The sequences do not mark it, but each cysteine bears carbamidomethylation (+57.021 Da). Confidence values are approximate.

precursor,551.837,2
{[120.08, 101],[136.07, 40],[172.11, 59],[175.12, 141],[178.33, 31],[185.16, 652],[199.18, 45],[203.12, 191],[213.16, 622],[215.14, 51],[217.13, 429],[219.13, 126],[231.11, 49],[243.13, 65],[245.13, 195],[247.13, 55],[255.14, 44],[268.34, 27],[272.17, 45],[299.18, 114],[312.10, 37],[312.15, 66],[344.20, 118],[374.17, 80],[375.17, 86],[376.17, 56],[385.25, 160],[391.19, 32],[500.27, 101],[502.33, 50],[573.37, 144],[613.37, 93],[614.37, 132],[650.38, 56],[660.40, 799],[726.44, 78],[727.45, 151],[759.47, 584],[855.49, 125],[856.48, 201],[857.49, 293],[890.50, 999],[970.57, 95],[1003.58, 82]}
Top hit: VLMVSALITR, 0.99
Modified residues: none
Chemical formula: C49H91N13O13S
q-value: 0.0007
Residues whose order the peaks leave open: L7-T9
Peak labels: y1 = 175.12, y4 = 502.33, y5 = 573.37, y6 = 660.40, y7 = 759.47, y8 = 890.50, y9 = 1003.58, b2 = 213.16, b3 = 344.20, a2 = 185.16, internal MV-CO = 203.12, internal IT = 215.14, internal LM-CO = 217.13, internal MV = 231.11, internal LM = 245.13

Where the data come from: The protease here was trypsin. Spectra were acquired by HCD fragmentation; the instrument was Orbitrap Exploris 480.